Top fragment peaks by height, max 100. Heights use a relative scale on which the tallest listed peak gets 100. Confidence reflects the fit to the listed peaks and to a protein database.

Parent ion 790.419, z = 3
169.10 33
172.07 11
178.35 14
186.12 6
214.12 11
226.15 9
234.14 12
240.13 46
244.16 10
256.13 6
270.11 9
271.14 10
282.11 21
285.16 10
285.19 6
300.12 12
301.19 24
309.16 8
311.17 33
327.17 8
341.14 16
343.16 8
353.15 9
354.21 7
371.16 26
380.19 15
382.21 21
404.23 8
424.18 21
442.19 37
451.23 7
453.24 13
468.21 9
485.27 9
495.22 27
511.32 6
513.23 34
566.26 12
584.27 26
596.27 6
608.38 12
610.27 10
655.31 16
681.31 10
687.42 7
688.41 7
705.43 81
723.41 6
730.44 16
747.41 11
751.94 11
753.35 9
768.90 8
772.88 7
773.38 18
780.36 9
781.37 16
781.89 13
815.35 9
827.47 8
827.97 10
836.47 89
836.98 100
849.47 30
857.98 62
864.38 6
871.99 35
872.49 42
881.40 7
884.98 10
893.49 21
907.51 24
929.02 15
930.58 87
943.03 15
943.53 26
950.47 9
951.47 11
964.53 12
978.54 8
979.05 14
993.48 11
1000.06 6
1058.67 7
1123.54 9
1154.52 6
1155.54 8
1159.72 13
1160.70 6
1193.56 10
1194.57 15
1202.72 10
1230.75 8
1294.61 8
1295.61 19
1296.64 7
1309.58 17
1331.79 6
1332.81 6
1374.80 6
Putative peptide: unknown

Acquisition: Organism(s): Arabidopsis thaliana. Sample details: material: whole seedlings; time: 11 days old. Protein digestion was performed with trypsin. Recorded with HCD fragmentation (instrument: Orbitrap Fusion Lumos).